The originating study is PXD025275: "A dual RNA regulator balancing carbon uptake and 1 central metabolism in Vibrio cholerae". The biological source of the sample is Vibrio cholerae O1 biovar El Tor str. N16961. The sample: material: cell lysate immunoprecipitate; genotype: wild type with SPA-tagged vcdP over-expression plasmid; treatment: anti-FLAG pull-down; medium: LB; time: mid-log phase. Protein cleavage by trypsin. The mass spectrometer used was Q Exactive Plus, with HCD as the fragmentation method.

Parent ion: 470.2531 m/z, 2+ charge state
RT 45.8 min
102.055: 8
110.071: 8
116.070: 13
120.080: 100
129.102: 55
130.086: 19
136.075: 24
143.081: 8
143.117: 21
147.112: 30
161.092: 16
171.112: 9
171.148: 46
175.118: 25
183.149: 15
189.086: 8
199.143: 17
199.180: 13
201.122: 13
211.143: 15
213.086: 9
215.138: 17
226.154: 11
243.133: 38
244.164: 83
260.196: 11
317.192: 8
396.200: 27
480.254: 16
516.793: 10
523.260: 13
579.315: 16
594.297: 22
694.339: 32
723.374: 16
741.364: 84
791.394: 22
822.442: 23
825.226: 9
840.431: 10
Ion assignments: [(175.12, "y1 +R"), (317.19, "y3 +AA"), (480.25, "y4 +Y"), (594.30, "y5 +N"), (741.36, "y6 +F"), (840.43, "y7 +V"), (199.14, "b2 +VV"), (171.15, "a2"), (120.08, "immonium F"), (136.08, "immonium Y")]
Suggested sequence: VVFNYAAR, probability 99%
Modified residues: none; Formula: C44H66N12O11; Calculated mass: 938.4974 Da; Bonds covered: 6 of 7; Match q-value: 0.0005; Taxon: Vibrio cholerae; Precursor neutral mass: 938.492 Da